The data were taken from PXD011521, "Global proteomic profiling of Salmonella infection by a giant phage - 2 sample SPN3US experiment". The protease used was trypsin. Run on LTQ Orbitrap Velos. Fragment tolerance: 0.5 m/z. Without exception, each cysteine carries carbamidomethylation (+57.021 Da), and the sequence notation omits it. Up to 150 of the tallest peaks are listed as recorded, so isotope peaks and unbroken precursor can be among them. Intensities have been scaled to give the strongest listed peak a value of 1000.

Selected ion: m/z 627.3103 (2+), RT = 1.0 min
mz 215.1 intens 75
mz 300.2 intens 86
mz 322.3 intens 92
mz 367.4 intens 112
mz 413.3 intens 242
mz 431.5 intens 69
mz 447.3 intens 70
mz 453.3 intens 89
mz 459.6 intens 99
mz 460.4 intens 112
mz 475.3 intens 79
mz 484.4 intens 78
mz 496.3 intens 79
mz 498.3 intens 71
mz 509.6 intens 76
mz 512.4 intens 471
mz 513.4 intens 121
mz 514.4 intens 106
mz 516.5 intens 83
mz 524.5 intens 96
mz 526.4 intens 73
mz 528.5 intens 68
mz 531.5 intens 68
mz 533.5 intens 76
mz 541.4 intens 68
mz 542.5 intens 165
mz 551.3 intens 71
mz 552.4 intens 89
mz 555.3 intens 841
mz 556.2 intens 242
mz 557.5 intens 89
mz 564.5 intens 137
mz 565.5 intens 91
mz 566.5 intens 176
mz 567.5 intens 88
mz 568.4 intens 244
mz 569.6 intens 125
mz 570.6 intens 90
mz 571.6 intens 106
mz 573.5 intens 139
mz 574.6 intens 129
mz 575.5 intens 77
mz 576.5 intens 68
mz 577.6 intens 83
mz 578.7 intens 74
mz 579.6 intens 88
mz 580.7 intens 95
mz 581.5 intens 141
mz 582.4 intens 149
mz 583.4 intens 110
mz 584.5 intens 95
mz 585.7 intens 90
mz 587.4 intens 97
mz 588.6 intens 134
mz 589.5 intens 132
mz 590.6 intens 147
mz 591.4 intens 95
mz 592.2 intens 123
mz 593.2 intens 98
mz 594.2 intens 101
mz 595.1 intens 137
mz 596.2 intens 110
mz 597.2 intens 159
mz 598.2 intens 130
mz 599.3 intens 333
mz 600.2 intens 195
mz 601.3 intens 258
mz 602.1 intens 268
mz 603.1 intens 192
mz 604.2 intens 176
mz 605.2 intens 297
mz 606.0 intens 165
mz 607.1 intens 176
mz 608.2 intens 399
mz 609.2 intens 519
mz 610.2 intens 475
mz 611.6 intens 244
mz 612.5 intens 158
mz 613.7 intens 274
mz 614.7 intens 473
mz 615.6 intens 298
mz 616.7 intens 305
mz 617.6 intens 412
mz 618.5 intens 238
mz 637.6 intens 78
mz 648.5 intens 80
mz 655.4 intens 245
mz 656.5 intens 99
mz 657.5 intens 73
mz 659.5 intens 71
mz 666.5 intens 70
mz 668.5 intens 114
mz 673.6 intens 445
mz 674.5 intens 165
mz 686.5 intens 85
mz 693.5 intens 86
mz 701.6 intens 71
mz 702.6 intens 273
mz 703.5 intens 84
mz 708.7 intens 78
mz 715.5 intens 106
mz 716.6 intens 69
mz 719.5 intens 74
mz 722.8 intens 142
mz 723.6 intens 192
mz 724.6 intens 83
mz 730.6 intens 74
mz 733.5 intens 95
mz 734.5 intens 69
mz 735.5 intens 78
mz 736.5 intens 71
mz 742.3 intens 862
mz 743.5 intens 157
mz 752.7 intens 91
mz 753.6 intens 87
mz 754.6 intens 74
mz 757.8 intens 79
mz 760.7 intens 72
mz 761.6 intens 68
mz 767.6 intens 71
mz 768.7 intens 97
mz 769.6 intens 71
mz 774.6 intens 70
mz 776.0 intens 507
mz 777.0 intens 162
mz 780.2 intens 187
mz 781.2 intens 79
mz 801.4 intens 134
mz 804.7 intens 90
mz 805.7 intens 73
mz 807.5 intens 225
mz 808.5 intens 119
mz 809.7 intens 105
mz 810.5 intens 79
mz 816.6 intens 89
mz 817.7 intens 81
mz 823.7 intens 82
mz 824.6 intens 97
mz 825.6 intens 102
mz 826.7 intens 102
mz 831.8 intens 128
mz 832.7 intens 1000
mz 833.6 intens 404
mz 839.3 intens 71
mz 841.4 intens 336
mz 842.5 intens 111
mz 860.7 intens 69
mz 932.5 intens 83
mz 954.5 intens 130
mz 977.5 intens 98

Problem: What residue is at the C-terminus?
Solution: It is arginine (R).

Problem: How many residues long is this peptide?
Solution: Number of residues: 11.

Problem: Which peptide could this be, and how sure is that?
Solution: AVELVSSDMFR
Certainty: 0.99
Runners-up: none found

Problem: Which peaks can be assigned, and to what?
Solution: 300.2 b3; 322.3 y2; 413.3 b4; 453.3 y3; 484.4 a5; 512.4 b5; 513.4 b5 isotope; 551.3 y4-NH3; 568.4 y4; 599.3 b6; 655.4 y5; 656.5 y5 isotope; 686.5 b7; 742.3 y6; 743.5 y6 isotope; 801.4 b8; 841.4 y7; 842.5 y7 isotope; 932.5 b9; 954.5 y8

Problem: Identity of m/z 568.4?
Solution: Identity of m/z 568.4: y4 - the last 4 residues (DMFR), charge 1+.